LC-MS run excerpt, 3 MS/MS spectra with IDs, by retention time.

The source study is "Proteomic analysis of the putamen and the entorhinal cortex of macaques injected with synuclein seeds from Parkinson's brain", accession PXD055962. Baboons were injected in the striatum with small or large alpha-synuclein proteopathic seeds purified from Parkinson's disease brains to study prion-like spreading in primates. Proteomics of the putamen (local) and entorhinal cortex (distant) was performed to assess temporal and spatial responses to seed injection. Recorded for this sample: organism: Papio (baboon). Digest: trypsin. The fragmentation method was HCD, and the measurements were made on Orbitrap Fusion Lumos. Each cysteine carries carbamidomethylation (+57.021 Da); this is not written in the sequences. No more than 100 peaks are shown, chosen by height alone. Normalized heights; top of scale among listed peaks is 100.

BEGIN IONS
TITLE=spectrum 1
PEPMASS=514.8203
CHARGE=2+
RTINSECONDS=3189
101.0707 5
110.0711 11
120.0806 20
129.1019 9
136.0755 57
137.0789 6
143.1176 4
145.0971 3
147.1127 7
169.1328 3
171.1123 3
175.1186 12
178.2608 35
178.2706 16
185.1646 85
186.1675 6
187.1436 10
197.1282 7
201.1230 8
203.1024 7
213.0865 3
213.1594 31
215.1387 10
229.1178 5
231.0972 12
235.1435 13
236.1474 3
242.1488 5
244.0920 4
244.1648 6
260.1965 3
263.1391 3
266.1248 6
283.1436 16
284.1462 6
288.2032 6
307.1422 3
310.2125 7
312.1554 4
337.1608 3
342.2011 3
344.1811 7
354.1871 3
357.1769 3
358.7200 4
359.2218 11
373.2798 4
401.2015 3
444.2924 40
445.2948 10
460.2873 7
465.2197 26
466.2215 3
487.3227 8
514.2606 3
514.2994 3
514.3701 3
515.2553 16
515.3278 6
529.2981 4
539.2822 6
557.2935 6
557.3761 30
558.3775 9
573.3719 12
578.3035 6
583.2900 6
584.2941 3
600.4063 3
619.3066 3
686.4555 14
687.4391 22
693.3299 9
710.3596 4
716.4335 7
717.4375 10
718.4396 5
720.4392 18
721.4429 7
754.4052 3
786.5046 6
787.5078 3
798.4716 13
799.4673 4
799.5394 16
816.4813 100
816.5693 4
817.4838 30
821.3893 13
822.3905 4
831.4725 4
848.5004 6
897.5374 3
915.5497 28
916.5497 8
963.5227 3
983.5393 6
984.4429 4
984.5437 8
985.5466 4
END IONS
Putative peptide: IVESLNLLK 99%
PTMs: none; Formula: C47H85N11O14; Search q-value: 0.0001
Peak assignments:
  147.1127 y(1)
  260.1965 y(2)
  373.2798 y(3)
  487.3227 y(4)
  244.1648 y(4)²⁺
  600.4063 y(5)
  687.4391 y(6)
  816.4813 y(7)
  915.5497 y(8)
  213.1594 b(2)
  342.2011 b(3)
  129.1019 y(1)-H2O
  798.4716 y(7)-H2O
  897.5374 y(8)-H2O
  185.1646 a(2)
  186.1675 a(2) isotope
  817.4838 y(7) isotope
  916.5497 y(8) isotope
Probably mixed in: TEIIILATR, charge 2, m/z 515.32; its peaks: y(1) 175.1186, b(2) 231.0972, b(3) 344.1811, y(4) 460.2873, y(5) 573.3719, y(6) 686.4555, y(7) 799.5394

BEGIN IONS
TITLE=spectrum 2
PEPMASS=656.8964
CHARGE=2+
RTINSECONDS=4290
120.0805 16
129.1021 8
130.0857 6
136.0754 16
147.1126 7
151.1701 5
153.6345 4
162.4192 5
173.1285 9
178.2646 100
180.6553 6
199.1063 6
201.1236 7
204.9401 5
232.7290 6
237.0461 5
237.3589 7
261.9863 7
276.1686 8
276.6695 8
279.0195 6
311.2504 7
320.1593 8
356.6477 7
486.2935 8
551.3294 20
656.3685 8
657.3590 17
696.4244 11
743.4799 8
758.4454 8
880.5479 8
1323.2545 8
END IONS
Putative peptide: GVYILAPLPLEK 90%
PTMs: none; Formula: C64H105N13O16; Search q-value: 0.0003
Peak assignments:
  147.1126 y(1)
  486.2935 y(4)
  696.4244 y(6)
  880.5479 y(8)
  320.1593 b(3)
  130.0857 y(1)-NH3
  129.1021 a(2)
  136.0754 Y immonium

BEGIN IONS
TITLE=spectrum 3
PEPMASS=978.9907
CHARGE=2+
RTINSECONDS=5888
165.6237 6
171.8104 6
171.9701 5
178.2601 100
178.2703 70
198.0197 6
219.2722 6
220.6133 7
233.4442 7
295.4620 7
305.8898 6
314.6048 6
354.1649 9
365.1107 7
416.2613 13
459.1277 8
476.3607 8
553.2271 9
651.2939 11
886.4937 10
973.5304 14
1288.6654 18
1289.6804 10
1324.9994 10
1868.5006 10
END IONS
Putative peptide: [-17.0265]-QLEESVDSLSEELVQLR 90%
PTMs: cyclisation to pyroglutamate on the N-terminus; Formula: C83H137N21O33; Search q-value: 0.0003
Peak assignments:
  416.2613 y(3)
  886.4937 y(7)
  973.5304 y(8)
  1288.6654 y(11)
  354.1649 b(3)
  651.2939 b(6)-H2O